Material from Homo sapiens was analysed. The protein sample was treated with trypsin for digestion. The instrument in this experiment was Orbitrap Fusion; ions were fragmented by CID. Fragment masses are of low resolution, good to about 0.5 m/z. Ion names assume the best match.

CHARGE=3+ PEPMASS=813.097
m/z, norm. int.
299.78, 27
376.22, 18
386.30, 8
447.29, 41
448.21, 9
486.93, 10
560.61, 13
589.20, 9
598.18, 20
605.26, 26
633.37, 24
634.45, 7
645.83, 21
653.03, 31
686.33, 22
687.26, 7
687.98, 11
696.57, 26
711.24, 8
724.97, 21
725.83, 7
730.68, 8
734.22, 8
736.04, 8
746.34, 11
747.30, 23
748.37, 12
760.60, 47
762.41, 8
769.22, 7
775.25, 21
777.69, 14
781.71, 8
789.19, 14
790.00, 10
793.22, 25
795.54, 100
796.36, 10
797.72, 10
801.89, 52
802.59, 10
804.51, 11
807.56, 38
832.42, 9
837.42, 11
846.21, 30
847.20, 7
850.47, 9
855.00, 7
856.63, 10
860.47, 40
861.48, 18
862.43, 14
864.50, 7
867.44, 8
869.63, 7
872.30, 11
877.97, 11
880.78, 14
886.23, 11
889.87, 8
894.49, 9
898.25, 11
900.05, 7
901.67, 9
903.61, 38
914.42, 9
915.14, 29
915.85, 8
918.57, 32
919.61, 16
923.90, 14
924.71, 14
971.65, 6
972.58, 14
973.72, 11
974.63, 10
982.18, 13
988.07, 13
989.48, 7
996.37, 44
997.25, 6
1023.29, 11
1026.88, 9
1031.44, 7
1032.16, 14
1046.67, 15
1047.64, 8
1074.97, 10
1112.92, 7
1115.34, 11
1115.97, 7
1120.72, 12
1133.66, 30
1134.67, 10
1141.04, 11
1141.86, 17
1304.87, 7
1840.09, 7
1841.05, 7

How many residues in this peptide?
Its length is 18 residues.

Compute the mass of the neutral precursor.
The value is 2436.269 Da, the product of (m/z − 1.00728) and 3.

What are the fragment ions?
376.22 → y1 +K[+229.1629]
447.29 → y2 +A
633.37 → y3 +W
747.30 → y4 +N
918.57 → y6 +GN
989.48 → y7 +A
1046.67 → y8 +G
1133.66 → y9 +S
1840.09 → y15
1026.88 → y17 2+ +PD
386.30 → b1 +[+229.1629]-R
598.18 → b3 +PD
299.78 → b3 2+
972.58 → b6 +NFI
486.93 → b6 2+
560.61 → b7 2+ +F
1304.87 → b9 +GQ
653.03 → b9 2+
696.57 → b10 2+ +S
760.60 → b12 2+ +GA
789.19 → b13 2+ +G
846.21 → b14 2+ +N
996.37 → b16 2+ +NW
1031.44 → b17 2+ +A
971.65 → y7-H2O
448.21 → y2 13C
634.45 → y3 13C
748.37 → y4 13C
919.61 → y6 13C
973.72 → b6 13C
1047.64 → y8 13C
1134.67 → y9 13C
1841.05 → y15 13C

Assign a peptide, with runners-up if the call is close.
[+229.1629]-RPDNFIFGQSGAGNNWAK[+229.1629]
Confidence: 99%